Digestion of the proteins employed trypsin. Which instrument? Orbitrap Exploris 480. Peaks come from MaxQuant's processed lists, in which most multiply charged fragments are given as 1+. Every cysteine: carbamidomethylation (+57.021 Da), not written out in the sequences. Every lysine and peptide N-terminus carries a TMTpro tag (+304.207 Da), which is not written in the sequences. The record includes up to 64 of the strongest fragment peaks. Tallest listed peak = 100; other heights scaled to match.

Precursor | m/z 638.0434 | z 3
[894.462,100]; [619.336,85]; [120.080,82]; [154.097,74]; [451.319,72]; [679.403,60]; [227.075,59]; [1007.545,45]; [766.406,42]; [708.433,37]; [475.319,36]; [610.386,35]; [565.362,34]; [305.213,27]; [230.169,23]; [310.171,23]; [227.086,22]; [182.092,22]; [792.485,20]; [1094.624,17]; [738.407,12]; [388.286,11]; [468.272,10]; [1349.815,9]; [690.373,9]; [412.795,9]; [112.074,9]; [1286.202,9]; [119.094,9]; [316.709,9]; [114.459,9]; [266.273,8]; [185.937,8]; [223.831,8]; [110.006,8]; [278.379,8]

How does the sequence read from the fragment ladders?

Precursor: m/z 638.0434; charge: 3+; neutral mass: 1911.108 Da.

Series: y; read from: C-terminus; start: water plus a proton (19.018):
y1 451.319: +432.301 = K(+304.21)
y2 565.362: +114.043 = N
y3 679.403: +114.041 = N
y4 792.485: +113.082 = L/I
Last y -> MH+ (whole peptide): 1119.63 = unidentified residues

With a proton (1.007) as the starting point, the b ladder from the N-terminus reads:
b ion 619.336: +618.329 = a gap (could be Q + W, after taking off the terminal +304.21, in either order)
b ion 766.406: +147.070 = F
b ion 894.462: +128.056 = Q
b ion 1007.545: +113.083 = L/I

Across the two ladders, b 1007.545 to the complement of y 792.485: 113.09 = L/I

What the steps support is [618.329]FQLLLNNK; they leave the rest open. L is written for L/I.

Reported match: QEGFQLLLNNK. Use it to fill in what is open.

[+304.2071]-QEG accounts for the 618.329 gap (calc. 618.330).
Total: 1911.107 Da calculated, 1911.108 Da from the precursor.

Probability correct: 99%
Peak annotations: F immonium (120.080); intact tag (305.213); y1 (451.319); y2 (565.362); b3 (619.336); y3 (679.403); a4 (738.407); b4 (766.406); y4 (792.485); b5 (894.462); b6 (1007.545)